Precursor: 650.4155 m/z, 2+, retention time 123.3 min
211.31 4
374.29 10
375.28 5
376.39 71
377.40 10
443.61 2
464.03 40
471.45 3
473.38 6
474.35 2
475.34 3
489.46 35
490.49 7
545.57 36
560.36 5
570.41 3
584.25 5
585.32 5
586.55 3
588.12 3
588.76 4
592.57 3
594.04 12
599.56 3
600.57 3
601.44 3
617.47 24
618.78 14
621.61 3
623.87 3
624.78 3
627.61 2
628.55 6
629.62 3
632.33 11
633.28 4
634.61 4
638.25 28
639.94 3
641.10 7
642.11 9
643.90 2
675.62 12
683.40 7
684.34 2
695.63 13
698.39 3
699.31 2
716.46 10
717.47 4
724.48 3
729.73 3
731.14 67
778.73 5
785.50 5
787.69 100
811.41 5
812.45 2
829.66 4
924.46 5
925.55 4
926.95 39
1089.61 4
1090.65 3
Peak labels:
376.39  y1 +K(tmt)
489.46  y2 +I
617.47  y3 +Q
716.46  y4 +V
829.66  y5 +L
464.03  y6 2+ +P
545.57  y7 2+ +Y
594.04  y8 2+ +P
211.31  b2 +LP
374.29  b3 +Y
683.40  b6 +PLV
599.56  y3-H2O
377.40  y1 13C
490.49  y2 13C
684.34  b6 13C
717.47  y4 13C
Possible sequences:
  LPYPLVQIK(tmt): 99%
Modified residues: a TMT 6/10/11-plex tag on K9
Chemical formula: C61[13C]4H107N12[15N]O14
Calculated mass: 1298.8165 Da
Precursor error: -0.0 ppm
Share of listed intensity explained: 39%
Cleavages seen: 8 of 8
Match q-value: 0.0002
Source protein: Cadherin-15 (Cdh15, P33146)
Organism: Mus musculus
Precursor neutral mass: 1298.816 Da
Residues the ladder does not order: none

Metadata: Derived from Mus musculus. Sample details: strain: C2C12; material: myoblast cells; treatment: APEX-galectin-1 proximity labeling; extract: streptavidin enrichment of biotinylated proteins. Peptides were produced with trypsin as the protease. Measured on Orbitrap Fusion (CID). MS2 resolution: low (0.5 m/z tolerance).